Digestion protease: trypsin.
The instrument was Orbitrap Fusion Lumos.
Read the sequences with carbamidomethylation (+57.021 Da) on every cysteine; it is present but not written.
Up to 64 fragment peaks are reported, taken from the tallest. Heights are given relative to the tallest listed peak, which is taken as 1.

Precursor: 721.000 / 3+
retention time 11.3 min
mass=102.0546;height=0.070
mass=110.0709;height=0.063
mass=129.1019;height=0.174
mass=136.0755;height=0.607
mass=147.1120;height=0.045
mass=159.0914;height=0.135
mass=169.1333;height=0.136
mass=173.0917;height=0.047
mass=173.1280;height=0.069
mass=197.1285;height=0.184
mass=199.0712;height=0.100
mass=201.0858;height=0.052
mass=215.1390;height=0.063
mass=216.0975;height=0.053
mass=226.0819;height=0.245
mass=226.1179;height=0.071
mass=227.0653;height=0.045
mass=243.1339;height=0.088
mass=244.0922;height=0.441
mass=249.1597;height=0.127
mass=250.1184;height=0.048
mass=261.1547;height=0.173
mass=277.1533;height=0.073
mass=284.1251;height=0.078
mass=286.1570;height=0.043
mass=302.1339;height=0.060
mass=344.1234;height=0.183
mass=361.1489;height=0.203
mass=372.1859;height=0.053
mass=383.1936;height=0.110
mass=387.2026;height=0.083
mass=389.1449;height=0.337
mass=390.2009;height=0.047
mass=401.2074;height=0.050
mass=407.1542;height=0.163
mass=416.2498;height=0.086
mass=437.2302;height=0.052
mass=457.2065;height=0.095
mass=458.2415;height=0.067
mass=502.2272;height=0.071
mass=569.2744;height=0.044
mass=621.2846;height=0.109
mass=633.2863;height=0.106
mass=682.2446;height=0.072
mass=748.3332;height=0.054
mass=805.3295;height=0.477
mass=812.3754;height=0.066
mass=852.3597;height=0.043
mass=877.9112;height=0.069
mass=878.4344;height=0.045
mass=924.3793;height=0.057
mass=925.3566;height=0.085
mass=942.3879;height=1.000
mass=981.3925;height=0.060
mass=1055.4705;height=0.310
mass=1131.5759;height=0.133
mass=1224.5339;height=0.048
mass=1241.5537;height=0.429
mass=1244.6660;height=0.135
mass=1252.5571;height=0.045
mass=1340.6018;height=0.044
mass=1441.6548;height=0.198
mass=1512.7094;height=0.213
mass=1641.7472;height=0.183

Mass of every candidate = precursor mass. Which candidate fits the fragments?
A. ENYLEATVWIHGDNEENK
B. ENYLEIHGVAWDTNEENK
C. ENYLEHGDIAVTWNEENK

ENYLEATVWIHGDNEENK, candidate A. The counts of b and y ions that match are 16 for A, 9 for B and 10 for C.

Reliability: 0.99
Fragment ions: {"147.1120": "y1", "261.1547": "y2", "390.2009": "y3", "633.2863": "y5", "805.3295": "y7", "942.3879": "y8", "1055.4705": "y9", "1241.5537": "y10", "621.2846": "y10 2+", "1340.6018": "y11", "1441.6548": "y12", "1512.7094": "y13", "1641.7472": "y14", "877.9112": "y15 2+", "244.0922": "b2", "407.1542": "b3", "129.1019": "y1-H2O", "372.1859": "y3-H2O", "924.3793": "y8-H2O", "925.3566": "y8-NH3", "1224.5339": "y10-NH3", "748.3332": "y13-NH3 2+", "812.3754": "y14-H2O 2+", "226.0819": "b2-H2O", "227.0653": "b2-NH3", "389.1449": "b3-H2O", "502.2272": "b4-H2O", "102.0546": "a1", "216.0975": "a2", "173.0917": "internal AT", "201.0858": "internal EA", "215.1390": "internal LE-CO", "243.1339": "internal LE", "249.1597": "internal YL-CO", "277.1533": "internal YL", "284.1251": "internal EAT-H2O", "302.1339": "internal EAT", "387.2026": "internal TVW", "437.2302": "internal WIH", "458.2415": "internal ATVW", "110.0709": "imm. H", "136.0755": "imm. Y", "159.0914": "imm. W"}